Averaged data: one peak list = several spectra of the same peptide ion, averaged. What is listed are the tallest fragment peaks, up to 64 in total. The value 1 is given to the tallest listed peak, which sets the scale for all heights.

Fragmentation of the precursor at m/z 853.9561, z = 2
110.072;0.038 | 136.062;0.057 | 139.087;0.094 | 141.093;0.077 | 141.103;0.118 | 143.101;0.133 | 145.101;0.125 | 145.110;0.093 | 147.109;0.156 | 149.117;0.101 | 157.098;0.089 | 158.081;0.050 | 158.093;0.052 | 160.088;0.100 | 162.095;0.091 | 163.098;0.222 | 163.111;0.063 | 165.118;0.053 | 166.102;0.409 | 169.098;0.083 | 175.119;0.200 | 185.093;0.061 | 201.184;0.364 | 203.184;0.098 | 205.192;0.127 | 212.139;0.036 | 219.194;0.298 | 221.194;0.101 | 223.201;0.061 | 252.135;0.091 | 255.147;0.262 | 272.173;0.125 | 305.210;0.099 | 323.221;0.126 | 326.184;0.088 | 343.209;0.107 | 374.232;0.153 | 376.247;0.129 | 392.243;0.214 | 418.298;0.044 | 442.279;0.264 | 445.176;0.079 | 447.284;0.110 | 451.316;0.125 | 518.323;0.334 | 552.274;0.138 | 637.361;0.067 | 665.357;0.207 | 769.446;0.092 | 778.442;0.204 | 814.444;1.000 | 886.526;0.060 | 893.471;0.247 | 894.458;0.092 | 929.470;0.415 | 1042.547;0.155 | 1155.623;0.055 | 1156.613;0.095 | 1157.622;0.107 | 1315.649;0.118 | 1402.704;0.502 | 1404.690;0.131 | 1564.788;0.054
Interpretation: (+304.21)-SC(+57.02)LLN(+0.98)GSVEVAPR
Probability correct: 0.99
Modified residues: an iTRAQ 8-plex tag on the N-terminus, carbamidomethylation on C2 and deamidation on N5 | Formula: C65[13C]7H123N20[15N]O24S | Intensity explained: 44% | Bonds covered: 9 of 12 | Residues whose order the peaks leave open: G6-E9
Identified fragments: y(1) (175.119); y(2) (272.173); y(3) (343.209); y(4) (442.279); y(8) (814.444); y(9) (929.470); y(10) (1042.547); y(11) (1155.623); y(12) (1315.649); b(1) (392.243); b(2) (552.274); b(3) (665.357); b(4) (778.442); b(5) (893.471); y(1)-NH3 (158.093); y(2)-NH3 (255.147); y(3)-NH3 (326.184); a(3) (637.361); internal AP-CO (141.103); internal AP (169.098); whole tag (305.210)

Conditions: The analysed material came from Escherichia coli. Peptide fragmentation: HCD.